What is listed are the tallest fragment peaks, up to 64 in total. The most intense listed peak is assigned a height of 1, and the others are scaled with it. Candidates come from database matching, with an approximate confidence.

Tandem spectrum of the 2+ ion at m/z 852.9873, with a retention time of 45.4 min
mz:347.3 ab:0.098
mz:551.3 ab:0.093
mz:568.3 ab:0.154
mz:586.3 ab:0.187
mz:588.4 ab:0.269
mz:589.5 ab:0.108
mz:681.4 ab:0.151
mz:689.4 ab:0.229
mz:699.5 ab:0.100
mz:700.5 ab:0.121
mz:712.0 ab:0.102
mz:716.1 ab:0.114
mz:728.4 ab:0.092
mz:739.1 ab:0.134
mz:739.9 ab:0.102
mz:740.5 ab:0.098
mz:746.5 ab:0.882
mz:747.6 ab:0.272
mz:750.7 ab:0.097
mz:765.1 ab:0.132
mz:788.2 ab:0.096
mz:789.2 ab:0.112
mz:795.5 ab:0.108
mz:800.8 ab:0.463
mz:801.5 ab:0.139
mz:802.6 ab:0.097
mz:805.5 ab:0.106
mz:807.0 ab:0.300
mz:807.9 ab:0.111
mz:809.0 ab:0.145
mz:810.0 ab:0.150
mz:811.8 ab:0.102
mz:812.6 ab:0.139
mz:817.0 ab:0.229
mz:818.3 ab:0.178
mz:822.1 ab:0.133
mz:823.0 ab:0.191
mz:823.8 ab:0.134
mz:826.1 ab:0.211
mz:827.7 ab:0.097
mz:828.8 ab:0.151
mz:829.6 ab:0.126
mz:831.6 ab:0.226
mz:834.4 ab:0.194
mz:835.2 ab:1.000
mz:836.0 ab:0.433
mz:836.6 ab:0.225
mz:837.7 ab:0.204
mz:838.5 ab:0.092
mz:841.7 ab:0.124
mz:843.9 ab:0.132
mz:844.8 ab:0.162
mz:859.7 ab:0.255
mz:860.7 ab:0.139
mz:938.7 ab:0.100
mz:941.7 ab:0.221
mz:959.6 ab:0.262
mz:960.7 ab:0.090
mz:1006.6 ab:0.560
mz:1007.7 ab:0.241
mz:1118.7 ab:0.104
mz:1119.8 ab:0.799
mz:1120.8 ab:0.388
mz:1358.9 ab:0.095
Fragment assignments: y3 +ATR = 347.3, y6 +GAI = 588.4, y7 +T = 689.4, y8 +G = 746.5, y9 +L = 859.7, y10 +F = 1006.6, y11 +L = 1119.8, b6 = 586.3, b7 +L = 699.5, b9 +FL = 959.6, b14 = 1358.9, b6-H2O = 568.3, b7-H2O = 681.4, b9-H2O = 941.7, parent-H2O 2+ = 843.9, y6 isotope = 589.5, y8 isotope = 747.6, y9 isotope = 860.7, b9 isotope = 960.7, y10 isotope = 1007.7, y11 isotope = 1120.8
Peptide candidates:
1. LSGQTVLFLGTGAIATR	90%
Elemental formula: C76H129N21O23; Precursor mass error: +1.8 ppm; Backbone bonds with an ion: 7 of 16; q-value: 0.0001

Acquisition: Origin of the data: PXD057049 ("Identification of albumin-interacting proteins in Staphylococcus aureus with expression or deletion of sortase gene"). The sample derives from Staphylococcus aureus. Conditions of this sample: genotype: srtA deletion; treatment: albumin bait; extract: albumin pull-down. Digested with trypsin. The peptide ions were fragmented by CID; the mass spectrometer was LTQ Orbitrap Elite. Expect fragment mass errors of up to 0.5 m/z.